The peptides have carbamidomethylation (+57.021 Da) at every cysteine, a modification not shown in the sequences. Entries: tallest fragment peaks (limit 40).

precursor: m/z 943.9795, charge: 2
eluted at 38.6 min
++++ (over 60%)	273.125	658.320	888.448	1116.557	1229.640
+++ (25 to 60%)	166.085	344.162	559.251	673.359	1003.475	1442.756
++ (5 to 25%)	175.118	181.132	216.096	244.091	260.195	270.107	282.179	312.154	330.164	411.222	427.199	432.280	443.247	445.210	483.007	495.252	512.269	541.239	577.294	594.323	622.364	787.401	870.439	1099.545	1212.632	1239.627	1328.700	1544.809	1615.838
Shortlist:
* (+42.01)-VMATNVILDTNPSSINR	0.90
Modifications: acetylation on the N-terminus
Molecular formula: C79H135N23O28S
Precursor error: -6.5 ppm
Share of listed intensity explained: 71%
Cleavages seen: 11 of 16
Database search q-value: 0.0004
Source protein: Glycine cleavage H-protein (Fjoh_4452, A5FBF7)
Protein's organism: Flavobacterium johnsoniae
Order not fixed by the main ion series: V1-M2, P12-N16
Identified fragments: 175.118 y1, 673.359 y6, 787.401 y7, 888.448 y8, 1003.475 y9, 1116.557 y10, 1229.640 y11, 1328.700 y12, 1442.756 y13, 273.125 b2, 344.162 b3, 445.210 b4, 559.251 b5, 658.320 b6, 870.439 y8-H2O, 427.199 b4-H2O, 541.239 b5-H2O, 216.096 internal TN, 312.154 internal LDT-H2O, 330.164 internal LDT, 443.247 internal ILDT

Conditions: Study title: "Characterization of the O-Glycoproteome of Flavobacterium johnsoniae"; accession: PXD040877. Source species: Flavobacterium johnsoniae UW101. For digestion, trypsin was used. For these measurements the instrument was Orbitrap Fusion Lumos.